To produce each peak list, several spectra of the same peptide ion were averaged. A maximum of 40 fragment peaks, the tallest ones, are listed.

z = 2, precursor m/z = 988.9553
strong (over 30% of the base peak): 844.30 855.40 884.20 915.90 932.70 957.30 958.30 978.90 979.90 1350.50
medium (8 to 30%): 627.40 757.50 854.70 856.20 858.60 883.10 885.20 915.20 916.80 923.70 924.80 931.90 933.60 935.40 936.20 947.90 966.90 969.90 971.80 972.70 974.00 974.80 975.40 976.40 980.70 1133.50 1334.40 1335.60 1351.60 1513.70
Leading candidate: LPGPVYPM(+15.99)FDVC(+57.02)WHDK - 99%
Modifications: oxidation on M8 and carbamidomethylation on C12
Molecular formula: C92H129N21O24S2
Theoretical neutral mass: 1975.8961 Da
Protein match: Tripartite motif-containing protein 72 (Trim72, A0JPQ4)
Order not fixed by the main ion series: P4-V5, P7-D10, V11-H14
Explained peaks:
m/z 844.30: y6
m/z 1350.50: y10
m/z 1513.70: y11
m/z 757.50: y11²⁺
m/z 855.40: y13²⁺
m/z 884.20: y14²⁺
m/z 932.70: y15²⁺
m/z 627.40: b6
m/z 1133.50: b10
m/z 858.60: b14²⁺
m/z 915.90: b15²⁺
m/z 979.90: parent-H2O²⁺
m/z 1351.60: y10 isotope

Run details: Organism of origin: Rattus norvegicus. Ions fragmented via CID. Expect fragment mass errors of up to 0.5 m/z.